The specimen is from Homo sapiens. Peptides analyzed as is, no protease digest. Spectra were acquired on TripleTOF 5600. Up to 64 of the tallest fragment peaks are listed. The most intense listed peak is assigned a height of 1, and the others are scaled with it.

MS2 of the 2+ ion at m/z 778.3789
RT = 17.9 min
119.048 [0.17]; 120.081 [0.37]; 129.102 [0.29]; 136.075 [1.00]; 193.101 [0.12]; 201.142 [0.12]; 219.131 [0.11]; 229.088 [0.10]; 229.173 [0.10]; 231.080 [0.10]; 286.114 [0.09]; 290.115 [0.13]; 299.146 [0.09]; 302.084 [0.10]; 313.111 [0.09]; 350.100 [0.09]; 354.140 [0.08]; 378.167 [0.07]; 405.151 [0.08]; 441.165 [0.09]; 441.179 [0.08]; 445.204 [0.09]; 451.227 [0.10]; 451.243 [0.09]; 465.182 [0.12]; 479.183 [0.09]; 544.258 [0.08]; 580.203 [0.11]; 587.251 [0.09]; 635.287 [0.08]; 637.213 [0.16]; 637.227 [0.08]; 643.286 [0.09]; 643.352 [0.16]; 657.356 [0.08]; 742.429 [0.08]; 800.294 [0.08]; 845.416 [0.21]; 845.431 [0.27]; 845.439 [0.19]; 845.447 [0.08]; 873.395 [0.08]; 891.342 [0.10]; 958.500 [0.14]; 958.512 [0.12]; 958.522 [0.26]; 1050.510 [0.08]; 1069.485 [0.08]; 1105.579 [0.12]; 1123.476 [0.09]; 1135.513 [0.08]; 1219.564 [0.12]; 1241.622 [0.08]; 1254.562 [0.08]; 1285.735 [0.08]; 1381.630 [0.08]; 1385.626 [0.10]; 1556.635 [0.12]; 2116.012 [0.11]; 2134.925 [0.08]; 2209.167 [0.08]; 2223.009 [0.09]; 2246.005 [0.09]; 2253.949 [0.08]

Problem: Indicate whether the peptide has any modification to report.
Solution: Yes, the peptide is modified: oxidation on M3.

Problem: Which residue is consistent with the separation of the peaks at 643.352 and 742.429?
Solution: The distance between the peaks is 99.077, which fits the residue mass of valine (V), 99.068.

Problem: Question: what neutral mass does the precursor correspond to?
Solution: Take the m/z, subtract 1.00728, multiply what remains by 2, and you get 1554.743 Da.

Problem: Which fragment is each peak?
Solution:
643.352: y6
742.429: y7 +V
845.431: y8 +C
958.512: y9 +I
1105.579: y10 +F
350.100: b3 +SDM(ox)
1254.562: b11
580.203: b5-H2O
120.081: immonium F

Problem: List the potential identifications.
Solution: {"SDM(ox)TFICVARNPVS": 0.99}